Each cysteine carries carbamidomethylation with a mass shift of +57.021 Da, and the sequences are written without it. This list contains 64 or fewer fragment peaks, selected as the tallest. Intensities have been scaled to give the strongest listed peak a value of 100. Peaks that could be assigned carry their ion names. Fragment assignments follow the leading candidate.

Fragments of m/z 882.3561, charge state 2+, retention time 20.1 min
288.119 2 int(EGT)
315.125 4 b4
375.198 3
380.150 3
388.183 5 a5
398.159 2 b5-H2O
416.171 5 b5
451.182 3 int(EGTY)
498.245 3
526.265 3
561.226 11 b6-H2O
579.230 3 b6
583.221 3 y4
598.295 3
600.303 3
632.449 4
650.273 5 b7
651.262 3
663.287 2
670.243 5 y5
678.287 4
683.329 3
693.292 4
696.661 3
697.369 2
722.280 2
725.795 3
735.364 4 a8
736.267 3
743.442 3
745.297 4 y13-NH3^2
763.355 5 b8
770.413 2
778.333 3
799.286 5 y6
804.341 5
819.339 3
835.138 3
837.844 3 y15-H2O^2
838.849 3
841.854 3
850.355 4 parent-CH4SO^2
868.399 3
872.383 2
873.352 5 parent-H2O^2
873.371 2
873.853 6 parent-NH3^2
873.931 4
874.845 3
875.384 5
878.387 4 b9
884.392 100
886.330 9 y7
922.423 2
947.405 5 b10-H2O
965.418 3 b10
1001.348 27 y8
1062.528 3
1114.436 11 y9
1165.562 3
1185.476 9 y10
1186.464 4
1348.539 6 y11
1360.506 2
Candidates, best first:
#1 AGEGTYALDSESCM(+15.99)EK (0.99)
Elemental formula: C70H110N18O31S2 | Precursor error: -2.8 ppm | Explained intensity: 43% | Cleavages seen: 9 of 15 | Source protein: Pescadillo homolog (PES1, O00541) | Protein positions: 260-275 | Protein's organism: Homo sapiens

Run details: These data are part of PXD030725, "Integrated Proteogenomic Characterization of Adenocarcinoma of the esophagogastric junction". Species: Homo sapiens. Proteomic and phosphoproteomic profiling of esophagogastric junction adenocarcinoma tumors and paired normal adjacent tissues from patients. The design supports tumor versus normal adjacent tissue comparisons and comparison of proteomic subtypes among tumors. Peptides were produced with trypsin as the protease. Run on autoflex.